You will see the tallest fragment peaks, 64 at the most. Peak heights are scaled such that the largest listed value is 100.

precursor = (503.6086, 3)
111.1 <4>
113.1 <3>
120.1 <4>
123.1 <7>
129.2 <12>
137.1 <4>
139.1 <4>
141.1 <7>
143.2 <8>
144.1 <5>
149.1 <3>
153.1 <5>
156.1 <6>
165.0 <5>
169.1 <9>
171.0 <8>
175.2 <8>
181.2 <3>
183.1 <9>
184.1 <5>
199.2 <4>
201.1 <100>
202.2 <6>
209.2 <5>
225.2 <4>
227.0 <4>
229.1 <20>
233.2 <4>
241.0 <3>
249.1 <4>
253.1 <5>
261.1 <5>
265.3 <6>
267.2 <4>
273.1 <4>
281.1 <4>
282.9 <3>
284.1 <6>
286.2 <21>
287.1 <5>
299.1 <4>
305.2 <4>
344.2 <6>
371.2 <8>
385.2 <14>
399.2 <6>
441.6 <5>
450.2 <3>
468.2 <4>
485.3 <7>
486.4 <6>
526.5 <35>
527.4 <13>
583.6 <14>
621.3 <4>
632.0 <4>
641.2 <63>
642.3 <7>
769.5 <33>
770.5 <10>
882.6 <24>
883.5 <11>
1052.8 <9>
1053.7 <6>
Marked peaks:
y1 +R: 175.2
y4 +GFF: 526.5
y6 +KD: 769.5
y6++: 385.2
y7 +I: 882.6
y9 +GI: 1052.8
y10++ +L: 583.6
y11++ +D: 641.2
b2 +DL: 229.1
b3 +D: 344.2
a2: 201.1
imm(F): 120.1
y4 13C: 527.4
y6 13C: 770.5
y7 13C: 883.5
y9 13C: 1053.7
Top hit: DLDLGIIKDGFFR [99%]
Molecular formula: C70H109N17O20; Intensity explained: 58%

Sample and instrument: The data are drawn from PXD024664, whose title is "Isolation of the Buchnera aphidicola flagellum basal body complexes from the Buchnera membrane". Species sampled: Buchnera aphidicola str. APS (Acyrthosiphon pisum). Sample conditions: strain: APS (symbiont of Acyrthosiphon pisum); material: Buchnera cells isolated from pea aphids; host: Acyrthosiphon pisum line LSR1, 4th instar. Digestion of the proteins employed trypsin. Analysis was carried out on Orbitrap Fusion. Low-resolution MS/MS; allow 0.5 m/z on fragment masses.